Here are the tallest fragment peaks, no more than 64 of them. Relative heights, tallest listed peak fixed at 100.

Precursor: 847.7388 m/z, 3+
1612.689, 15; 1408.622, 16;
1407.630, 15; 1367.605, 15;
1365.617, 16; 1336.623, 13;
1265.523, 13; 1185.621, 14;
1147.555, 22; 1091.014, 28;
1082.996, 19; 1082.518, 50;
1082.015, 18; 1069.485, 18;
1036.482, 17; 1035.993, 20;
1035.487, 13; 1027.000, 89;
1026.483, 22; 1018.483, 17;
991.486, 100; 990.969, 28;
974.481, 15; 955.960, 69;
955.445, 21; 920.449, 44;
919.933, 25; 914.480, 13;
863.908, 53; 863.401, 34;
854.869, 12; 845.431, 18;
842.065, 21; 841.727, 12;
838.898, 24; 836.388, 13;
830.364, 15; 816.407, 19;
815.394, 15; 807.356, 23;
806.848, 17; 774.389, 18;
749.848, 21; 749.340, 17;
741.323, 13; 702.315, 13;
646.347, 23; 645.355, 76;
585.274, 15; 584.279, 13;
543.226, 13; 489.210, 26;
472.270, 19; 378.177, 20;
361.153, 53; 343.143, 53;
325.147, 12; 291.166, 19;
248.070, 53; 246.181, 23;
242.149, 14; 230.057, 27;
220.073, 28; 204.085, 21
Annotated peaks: 220.073 [a2] | 230.057 [b2-H2O] | 242.149 [internal LQ] | 246.181 [y2] | 248.070 [b2] | 343.143 [b3-H2O] | 361.153 [b3] | 489.210 [b4] | 543.226 [b5-NH3] | 645.355 [y6] | 702.315 [b7] | 741.323 [y14-NH3++] | 749.848 [y14++] | 774.389 [y7] | 807.356 [y15++] | 815.394 [b8] | 841.727 [p-H2O+++] | 842.065 [p-NH3+++] | 845.431 [y8] | 863.908 [y16++] | 920.449 [y17++] | 955.960 [y18++] | 974.481 [y9] | 991.486 [y19++] | 1018.483 [y20-NH3++] | 1026.483 [b10-NH3] | 1027.000 [y20++] | 1082.015 [y21-H2O++] | 1082.518 [y21-NH3++] | 1091.014 [y21++] | 1147.555 [y22++]
Best match: C[Carbamidomethyl]SLQAAAILDANDSHQ[Deamidated]AEPSSQVK
Estimated confidence: 80%
Competing matches: C[Carbamidomethyl]SLQAAAILDAN[Deamidated]DSHQAEPSSQVK [5%]
Precursor neutral mass: 2540.195 Da

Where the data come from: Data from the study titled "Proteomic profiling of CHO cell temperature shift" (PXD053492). The material is from Cricetulus griseus. Experimental condition: strain: CHO-K1 (monoclonal antibody producing); material: cells; medium: SFM-II; treatment: 37 °C (no shift). The digest was prepared with trypsin. Instrument: Orbitrap Eclipse, HCD.